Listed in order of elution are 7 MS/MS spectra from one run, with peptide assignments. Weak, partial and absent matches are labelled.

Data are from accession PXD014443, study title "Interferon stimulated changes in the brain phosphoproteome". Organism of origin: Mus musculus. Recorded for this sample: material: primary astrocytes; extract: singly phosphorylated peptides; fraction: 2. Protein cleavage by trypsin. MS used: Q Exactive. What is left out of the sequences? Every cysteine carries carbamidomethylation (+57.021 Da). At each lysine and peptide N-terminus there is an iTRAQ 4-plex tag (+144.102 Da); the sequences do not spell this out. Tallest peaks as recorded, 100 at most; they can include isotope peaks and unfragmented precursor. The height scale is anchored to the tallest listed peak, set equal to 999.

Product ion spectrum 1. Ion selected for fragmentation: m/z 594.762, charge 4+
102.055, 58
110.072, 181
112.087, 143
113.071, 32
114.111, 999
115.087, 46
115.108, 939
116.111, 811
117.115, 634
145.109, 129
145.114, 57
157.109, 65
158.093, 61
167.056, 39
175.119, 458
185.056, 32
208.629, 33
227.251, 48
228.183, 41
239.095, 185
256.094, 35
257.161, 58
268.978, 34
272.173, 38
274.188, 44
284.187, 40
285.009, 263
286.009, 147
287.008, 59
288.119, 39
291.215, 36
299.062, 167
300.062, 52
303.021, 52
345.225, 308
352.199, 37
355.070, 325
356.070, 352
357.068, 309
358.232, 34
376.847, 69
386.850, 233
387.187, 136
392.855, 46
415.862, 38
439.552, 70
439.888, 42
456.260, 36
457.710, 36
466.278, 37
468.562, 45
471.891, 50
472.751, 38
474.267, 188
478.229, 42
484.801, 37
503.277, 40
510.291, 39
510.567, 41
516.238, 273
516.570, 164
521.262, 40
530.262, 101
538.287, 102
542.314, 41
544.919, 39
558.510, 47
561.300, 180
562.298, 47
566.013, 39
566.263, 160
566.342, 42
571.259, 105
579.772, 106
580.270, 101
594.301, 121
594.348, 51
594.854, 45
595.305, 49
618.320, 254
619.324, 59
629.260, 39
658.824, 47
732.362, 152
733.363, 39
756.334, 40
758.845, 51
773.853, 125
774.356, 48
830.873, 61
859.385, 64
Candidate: NS(+79.97)SRDSGRGDSVSDNGSEAVR, probability 50%; or NSS(+79.97)RDSGRGDSVSDNGSEAVR, probability 30%; or NSSRDS(+79.97)GRGDSVSDNGSEAVR, probability 10%
Organism: Mus musculus
Peaks accounted for under the best match: tag reporter 114.111, tag reporter 115.108, tag reporter 116.111, tag reporter 117.115, y1 175.119, y3 345.225, y6 618.320, y4 474.267, y5 561.300, y7 732.362, immonium R-NH3 112.087, internal SEAV 387.187, tag ion 145.109, b14-H3PO4^2 773.853, b10-H3PO4^2 579.772, b10-H3PO4^2 isotope 580.270, y1-H2O 157.109, b16-H3PO4^2 859.385, b15-H3PO4^2 830.873, y1-NH3 158.093, y6 isotope 619.324, immonium E 102.055, y2-NH3 257.161, b14-H3PO4^2 isotope 774.356, y5 isotope 562.298, y2 274.188, y7 isotope 733.363, internal SEA 288.119, y4-H2O 456.260

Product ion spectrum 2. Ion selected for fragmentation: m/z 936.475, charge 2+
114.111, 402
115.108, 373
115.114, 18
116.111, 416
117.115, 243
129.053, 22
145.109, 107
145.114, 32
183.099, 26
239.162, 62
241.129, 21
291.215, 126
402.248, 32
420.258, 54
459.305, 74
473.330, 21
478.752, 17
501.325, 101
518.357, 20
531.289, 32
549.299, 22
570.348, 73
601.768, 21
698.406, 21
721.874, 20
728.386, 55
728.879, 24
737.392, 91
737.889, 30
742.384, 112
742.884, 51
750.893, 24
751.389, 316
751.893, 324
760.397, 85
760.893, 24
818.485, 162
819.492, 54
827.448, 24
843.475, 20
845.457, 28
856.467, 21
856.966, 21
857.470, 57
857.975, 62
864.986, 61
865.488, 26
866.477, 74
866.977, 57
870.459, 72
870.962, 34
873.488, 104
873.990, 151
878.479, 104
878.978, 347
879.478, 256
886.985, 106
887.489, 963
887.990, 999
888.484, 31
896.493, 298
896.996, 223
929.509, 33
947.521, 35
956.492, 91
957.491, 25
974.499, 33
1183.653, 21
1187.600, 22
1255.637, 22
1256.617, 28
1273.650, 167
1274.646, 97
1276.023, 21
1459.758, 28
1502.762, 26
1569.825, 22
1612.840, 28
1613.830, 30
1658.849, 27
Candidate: VTRS(+79.97)QEELREEK, probability 98%
Organism: Mus musculus
Peaks accounted for: parent-H3PO4^2 isotope 887.990, parent-H3PO4^2 887.489, tag reporter 116.111, tag reporter 114.111, tag reporter 115.108, tag reporter 117.115, y9-H3PO4 1273.650, y5 818.485, y1 291.215, b11-H3PO4^2 742.384, tag ion 145.109, b3 501.325, y9-H3PO4 isotope 1274.646, b7-H3PO4 956.492, b4-H3PO4 570.348, y2 420.258, y5 isotope 819.492, b11-H3PO4^2 isotope 742.884, y6 947.521, y6-H2O 929.509, y3-H2O 531.289, y2-H2O 402.248, parent-H3PO4^2 2nd isotope 888.484, b7-H3PO4 isotope 957.491, b6-H3PO4 827.448, y3 549.299, y8-NH3 1187.600, b5-H3PO4 698.406, a3 473.330, tag reporter 115.114, b7-H3PO4^2 478.752

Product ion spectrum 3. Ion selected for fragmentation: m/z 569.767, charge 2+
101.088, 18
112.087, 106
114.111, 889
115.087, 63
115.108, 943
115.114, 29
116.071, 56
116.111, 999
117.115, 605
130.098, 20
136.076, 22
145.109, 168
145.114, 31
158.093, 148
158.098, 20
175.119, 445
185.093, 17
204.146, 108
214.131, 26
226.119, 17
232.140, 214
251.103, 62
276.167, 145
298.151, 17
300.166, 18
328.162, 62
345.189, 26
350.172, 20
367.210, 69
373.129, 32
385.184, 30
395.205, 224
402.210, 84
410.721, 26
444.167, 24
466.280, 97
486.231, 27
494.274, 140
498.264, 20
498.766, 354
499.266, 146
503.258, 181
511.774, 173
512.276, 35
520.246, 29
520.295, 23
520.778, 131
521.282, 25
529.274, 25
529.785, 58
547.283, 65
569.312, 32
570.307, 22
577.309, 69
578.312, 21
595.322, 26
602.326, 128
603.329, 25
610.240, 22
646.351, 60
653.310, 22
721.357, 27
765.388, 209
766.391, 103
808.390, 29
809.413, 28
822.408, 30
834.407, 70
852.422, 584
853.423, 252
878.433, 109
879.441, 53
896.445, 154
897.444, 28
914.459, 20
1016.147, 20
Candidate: SYVTTS(+79.97)TR, probability 95%
Organism: Mus musculus
Peaks accounted for: tag reporter 116.111, tag reporter 115.108, tag reporter 114.111, tag reporter 117.115, y1 175.119, b2 395.205, b1 232.140, b6-H3PO4 765.388, tag ion 145.109, y1-NH3 158.093, y2 276.167, b3 494.274, parent-H3PO4^2 520.778, a1 204.146, immonium R-NH3 112.087, b6-H3PO4 isotope 766.391, a3 466.280, a2 367.210, b4-H2O 577.309, y5-H3PO4 547.283, y6-H3PO4 646.351, tag reporter 115.114, y7-H3PO4 809.413, y3-H3PO4 345.189, b4 595.322, parent-H3PO4^2 isotope 521.282, immonium Y 136.076, b4-H2O isotope 578.312

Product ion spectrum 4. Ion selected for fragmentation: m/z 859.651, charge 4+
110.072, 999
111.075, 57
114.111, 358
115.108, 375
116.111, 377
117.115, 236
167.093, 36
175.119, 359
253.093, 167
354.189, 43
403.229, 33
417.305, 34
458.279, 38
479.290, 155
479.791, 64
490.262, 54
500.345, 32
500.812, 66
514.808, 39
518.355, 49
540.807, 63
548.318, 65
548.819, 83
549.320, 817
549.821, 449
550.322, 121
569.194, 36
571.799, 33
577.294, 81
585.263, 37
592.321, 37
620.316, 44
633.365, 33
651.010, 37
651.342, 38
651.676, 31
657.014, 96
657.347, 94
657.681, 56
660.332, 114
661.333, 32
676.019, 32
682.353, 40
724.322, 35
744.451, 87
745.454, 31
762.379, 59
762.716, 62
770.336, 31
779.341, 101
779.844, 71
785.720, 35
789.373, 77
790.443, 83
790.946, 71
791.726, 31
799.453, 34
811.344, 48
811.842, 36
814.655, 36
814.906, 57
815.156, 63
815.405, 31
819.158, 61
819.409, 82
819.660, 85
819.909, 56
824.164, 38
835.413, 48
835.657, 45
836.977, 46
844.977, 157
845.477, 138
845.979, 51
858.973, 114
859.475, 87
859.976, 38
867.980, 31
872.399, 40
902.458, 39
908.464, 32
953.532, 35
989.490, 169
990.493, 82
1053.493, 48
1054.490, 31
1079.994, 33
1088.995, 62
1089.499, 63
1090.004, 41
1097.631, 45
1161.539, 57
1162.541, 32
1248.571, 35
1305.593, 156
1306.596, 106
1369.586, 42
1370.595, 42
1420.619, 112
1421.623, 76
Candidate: KTPEGRAS(+79.97)PALGSGHHDGSGDSLEM(+15.99)SSLDR, probability 99%
Peaks accounted for: immonium H 110.072, b8-H3PO4^2 549.320, b8-H3PO4^2 isotope 549.821, tag reporter 116.111, tag reporter 115.108, y1 175.119, tag reporter 114.111, tag reporter 117.115, y9-CH4SO 989.490, internal HD 253.093, y13-CH4SO 1305.593, b6^2 479.290, b8-H3PO4^2 2nd isotope 550.322, y6-CH4SO 660.332, y14-CH4SO 1420.619, y13-CH4SO isotope 1306.596, y15-CH4SO^2 779.341, b4 744.451, b14-H3PO4^2 790.443, y9-CH4SO isotope 990.493, y5 577.294, y7-CH4SO 789.373, y14-CH4SO isotope 1421.623, b14-H3PO4^2 isotope 790.946, y15-CH4SO^2 isotope 779.844, b6^2 isotope 479.791, immonium H isotope 111.075, y11-CH4SO 1161.539, y4 490.262, b2 518.355, y9 1053.493, y15^2 811.344, b8-H3PO4 1097.631, y13 isotope 1370.595, y13 1369.586, b10^2 682.353, y8-CH4SO 902.458, b7^2 514.808, y15^2 isotope 811.842, y12-CH4SO 1248.571, b1 417.305, y3 403.229, b10-H3PO4^2 633.365, y6-CH4SO isotope 661.333, b2-H2O 500.345, y11-CH4SO isotope 1162.541, b4 isotope 745.454, y9 isotope 1054.490

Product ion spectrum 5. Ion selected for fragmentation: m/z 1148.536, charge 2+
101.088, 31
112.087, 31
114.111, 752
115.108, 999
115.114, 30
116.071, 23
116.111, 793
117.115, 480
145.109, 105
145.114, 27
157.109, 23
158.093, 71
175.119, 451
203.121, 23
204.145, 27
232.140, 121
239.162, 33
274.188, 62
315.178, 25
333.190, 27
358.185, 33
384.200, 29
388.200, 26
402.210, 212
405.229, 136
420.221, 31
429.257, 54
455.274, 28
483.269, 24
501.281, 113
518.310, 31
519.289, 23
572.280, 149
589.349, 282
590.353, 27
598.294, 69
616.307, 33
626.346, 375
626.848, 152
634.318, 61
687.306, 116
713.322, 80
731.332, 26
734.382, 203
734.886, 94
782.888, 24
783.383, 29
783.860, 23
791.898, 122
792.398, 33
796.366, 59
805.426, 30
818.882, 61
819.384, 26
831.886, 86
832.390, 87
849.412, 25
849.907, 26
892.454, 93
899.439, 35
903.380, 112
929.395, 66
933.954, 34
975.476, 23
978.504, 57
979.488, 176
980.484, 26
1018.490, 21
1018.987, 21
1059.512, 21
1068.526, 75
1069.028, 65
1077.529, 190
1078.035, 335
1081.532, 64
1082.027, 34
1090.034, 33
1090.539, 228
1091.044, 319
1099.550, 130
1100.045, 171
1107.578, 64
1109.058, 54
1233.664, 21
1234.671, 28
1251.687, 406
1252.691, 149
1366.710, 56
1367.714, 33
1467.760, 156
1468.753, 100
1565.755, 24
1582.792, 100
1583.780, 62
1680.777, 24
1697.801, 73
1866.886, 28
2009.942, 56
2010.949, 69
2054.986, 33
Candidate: STS(+79.97)VDDTDKSSSEAIMVR, probability 75%; or STSVDDT(+79.97)DKSSSEAIMVR, probability 25%
Organism: Mus musculus
Peaks accounted for under the best match: tag reporter 115.108, tag reporter 116.111, tag reporter 114.111, tag reporter 117.115, y1 175.119, y10 1251.687, y10^2 626.346, y5 589.349, b3-H3PO4 402.210, y12^2 734.382, y9 979.488, parent-H3PO4^2 isotope 1100.045, y12 1467.760, y10^2 isotope 626.848, y10 isotope 1252.691, y3 405.229, parent-H3PO4^2 1099.550, y13^2 791.898, b1 232.140, b4-H3PO4 501.281, tag ion 145.109, y12 isotope 1468.753, y13 1582.792, y12^2 isotope 734.886, y8 892.454, y14 1697.801, y1-NH3 158.093, y2 274.188, y11 1366.710, y11 isotope 1367.714, b5-H3PO4 616.307, y13^2 isotope 792.398, immonium R-NH3 112.087, y4 518.310, tag reporter 115.114, y7 805.426, y13-NH3^2 783.383, y10-H2O isotope 1234.671, y5 isotope 590.353, a1 204.145, b2 333.190, b6-H3PO4 731.332, y14^2 isotope 849.907, y3-NH3 388.200, y9 isotope 980.484, y14^2 849.412, b2-H2O 315.178, y13-NH3 1565.755, y13-H2O^2 782.888, b14-H3PO4 1680.777, y1-H2O 157.109, y10-H2O 1233.664

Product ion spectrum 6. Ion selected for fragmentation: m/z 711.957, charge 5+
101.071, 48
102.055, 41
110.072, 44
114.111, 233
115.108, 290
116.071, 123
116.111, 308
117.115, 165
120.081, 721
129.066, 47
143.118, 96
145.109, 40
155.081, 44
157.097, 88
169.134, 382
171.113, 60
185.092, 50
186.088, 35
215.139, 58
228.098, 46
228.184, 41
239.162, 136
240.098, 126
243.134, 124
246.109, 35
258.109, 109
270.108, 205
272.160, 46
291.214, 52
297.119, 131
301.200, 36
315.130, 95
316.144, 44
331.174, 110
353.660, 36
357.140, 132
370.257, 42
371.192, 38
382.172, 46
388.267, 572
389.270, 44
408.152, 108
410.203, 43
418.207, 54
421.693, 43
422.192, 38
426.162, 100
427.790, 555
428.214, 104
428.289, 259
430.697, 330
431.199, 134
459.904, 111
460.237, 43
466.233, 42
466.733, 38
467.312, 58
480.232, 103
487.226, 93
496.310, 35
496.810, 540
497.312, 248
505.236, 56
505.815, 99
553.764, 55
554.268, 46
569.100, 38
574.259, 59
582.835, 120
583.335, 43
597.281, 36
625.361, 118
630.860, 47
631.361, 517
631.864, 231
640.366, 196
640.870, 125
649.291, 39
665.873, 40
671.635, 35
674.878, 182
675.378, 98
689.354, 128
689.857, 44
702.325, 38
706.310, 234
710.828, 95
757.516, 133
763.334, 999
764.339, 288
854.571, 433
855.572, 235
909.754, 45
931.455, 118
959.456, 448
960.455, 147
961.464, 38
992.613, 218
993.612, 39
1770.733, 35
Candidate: ADSSSGGGPVFSSTGILEQGLSPGDSS(+79.97)PPKPK, probability 60%; or ADSSSGGGPVFSSTGILEQGLSPGDS(+79.97)SPPKPK, probability 25%
Organism: Mus musculus
Peaks accounted for under the best match: b8 763.334, immonium F 120.081, y2 388.267, y5^2 427.790, b10 959.456, y5 854.571, tag reporter 116.111, tag reporter 115.108, b8 isotope 764.339, y5^2 isotope 428.289, y5 isotope 855.572, b7 706.310, tag reporter 114.111, internal PGD 270.108, y10-H3PO4^2 640.366, tag reporter 117.115, b10 isotope 960.455, y4 757.516, internal SPGD 357.140, internal EQG-H2O 297.119, y10^2 689.354, internal EQ-H2O 240.098, y10-H3PO4^2 isotope 640.870, internal LE 243.134, a10 931.455, y10^3 459.904, b2 331.174, internal EQ 258.109, internal LEQG 428.214, y7-H3PO4^2 505.815, internal GI-CO 143.118, internal EQG 315.130, b4-H2O 487.226, internal SP-CO 157.097, internal GI 171.113, b5-H2O 574.259, internal PPK 467.312, internal LE-CO 215.139, b4 505.236, b3 418.207, y1 291.214, internal SP 185.092, immonium Q 101.071, internal STG-H2O 228.098, internal TGI 272.160, internal GP 155.081, y2 isotope 389.270, y10^2 isotope 689.857, y10^3 isotope 460.237, y2-H2O 370.257, immonium E 102.055, tag ion 145.109, b6 649.291, internal LEQ 371.192, b10 2nd isotope 961.464, internal STG 246.109, internal QG 186.088

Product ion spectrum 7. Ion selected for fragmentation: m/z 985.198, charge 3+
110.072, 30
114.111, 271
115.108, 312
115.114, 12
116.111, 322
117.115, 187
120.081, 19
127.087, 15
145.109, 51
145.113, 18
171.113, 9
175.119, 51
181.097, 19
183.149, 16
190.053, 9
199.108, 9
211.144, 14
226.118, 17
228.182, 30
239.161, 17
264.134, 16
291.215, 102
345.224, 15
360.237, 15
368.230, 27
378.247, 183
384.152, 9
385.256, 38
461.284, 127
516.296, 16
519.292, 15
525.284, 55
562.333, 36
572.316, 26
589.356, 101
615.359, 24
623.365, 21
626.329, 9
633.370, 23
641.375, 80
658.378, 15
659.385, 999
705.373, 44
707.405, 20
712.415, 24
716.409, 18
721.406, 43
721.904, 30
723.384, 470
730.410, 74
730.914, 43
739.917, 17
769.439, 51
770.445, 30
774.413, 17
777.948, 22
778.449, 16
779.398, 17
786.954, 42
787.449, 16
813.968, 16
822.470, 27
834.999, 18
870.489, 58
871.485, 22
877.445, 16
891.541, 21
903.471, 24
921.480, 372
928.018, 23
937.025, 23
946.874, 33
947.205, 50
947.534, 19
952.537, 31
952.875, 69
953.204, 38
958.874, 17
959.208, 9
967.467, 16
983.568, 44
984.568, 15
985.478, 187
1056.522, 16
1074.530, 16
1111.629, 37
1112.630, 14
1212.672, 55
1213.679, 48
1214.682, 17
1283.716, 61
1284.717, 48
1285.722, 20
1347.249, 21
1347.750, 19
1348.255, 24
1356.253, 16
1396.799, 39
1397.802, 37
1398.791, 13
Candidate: KGDS(+79.97)SAEELKLATQLTGPVMPIR, probability 65%; or KGDSS(+79.97)AEELKLATQLTGPVMPIR, probability 35%
Organism: Mus musculus
Peaks accounted for under the best match: tag reporter 116.111, tag reporter 115.108, tag reporter 114.111, tag reporter 117.115, b3 589.356, b10-H3PO4^2 730.410, parent-H3PO4^3 isotope 952.875, y12 1283.716, y8 870.489, y11 1212.672, y1 175.119, y7 769.439, tag ion 145.109, y12 isotope 1284.717, y11 isotope 1213.679, y9 983.568, b10-H3PO4^2 isotope 730.914, b11-H3PO4^2 786.954, y13 1396.799, parent-H3PO4^3 2nd isotope 953.204, y3 385.256, y13 isotope 1397.802, y10 1111.629, parent-H3PO4^3 952.537, y7 isotope 770.445, y3-NH3 368.230, b12-H3PO4^2 822.470, y5 615.359, y6 712.415, b14-H3PO4^2 937.025, y8 isotope 871.485, y15^2 891.541, y12 2nd isotope 1285.722, y14^2 834.999, y11 2nd isotope 1214.682, b10^2 779.398, b11-H3PO4^2 isotope 787.449, b8-H3PO4 1074.530, y4 516.296, b4-H3PO4 658.378, y9 isotope 984.568, y10 isotope 1112.630, tag reporter 115.114